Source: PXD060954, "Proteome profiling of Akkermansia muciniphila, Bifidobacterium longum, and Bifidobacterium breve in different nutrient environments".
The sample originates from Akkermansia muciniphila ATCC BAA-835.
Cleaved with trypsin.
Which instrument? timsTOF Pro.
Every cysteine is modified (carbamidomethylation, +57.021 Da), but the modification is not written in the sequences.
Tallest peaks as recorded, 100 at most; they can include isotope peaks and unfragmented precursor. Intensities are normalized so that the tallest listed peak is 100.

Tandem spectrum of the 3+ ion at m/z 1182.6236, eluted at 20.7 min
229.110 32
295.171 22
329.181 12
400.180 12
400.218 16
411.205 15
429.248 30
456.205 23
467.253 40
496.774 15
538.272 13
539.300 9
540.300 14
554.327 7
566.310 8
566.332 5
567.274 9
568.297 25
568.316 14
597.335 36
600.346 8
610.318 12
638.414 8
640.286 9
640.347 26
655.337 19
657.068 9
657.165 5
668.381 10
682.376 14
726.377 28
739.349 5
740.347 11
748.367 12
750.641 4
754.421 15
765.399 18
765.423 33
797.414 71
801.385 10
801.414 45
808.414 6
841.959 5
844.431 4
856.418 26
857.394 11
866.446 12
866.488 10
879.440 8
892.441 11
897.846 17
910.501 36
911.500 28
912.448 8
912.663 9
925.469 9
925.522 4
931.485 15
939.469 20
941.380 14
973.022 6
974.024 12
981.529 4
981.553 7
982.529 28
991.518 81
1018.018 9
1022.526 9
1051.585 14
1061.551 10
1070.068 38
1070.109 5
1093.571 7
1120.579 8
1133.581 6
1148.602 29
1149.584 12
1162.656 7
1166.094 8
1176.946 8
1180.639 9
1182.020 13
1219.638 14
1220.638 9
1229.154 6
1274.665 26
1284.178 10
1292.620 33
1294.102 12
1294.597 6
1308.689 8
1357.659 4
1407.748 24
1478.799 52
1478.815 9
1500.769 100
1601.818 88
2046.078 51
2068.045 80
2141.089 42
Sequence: ALAEAQAAALAQAAGVAPAAVQTPEPSVPEPAPAGGAPK
Confidence in the match: 90%
Also possible: n/a
Modified residues: none
Calculated monoisotopic mass: 3544.8526 Da
Precursor mass error: -1.0 ppm
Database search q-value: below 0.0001
Source protein: Uncharacterized protein (Amuc_0126, B2ULS6)
Position in protein: 175-213
Taxon: Akkermansia muciniphila
Order not shown by the fragments: A1-A7, Q12-A13, A14-G15, P18-Q22, P24-E25, P26-V28, P29-E30, P33-A34, G35-K39
Assigned peaks: 329.181 = int(VQT) | 400.180 = int(AEAQ) | 400.218 = int(AVQT) | 429.248 = y5 | 456.205 = int(QTPE) | 567.274 = b6-17 | 597.335 = y7 | 655.337 = b7 | 668.381 = y8 | 726.377 = b8 | 765.423 = y9 | 797.414 = b9 | 801.414 = y17^2 | 856.418 = y18-18^2 | 910.501 = b10 | 911.500 = b10 M+1 | 981.529 = b11 | 991.518 = y11 | 1061.551 = y23-17^2 | 1070.068 = y23^2 | 1176.946 = precursor-17^3 | 1180.639 = b13 | 1274.665 = y14 | 1308.689 = b15 | 1407.748 = b16 | 1478.799 = b17 | 1500.769 = y16 | 1601.818 = y17 | 2046.078 = b23 | 2068.045 = y22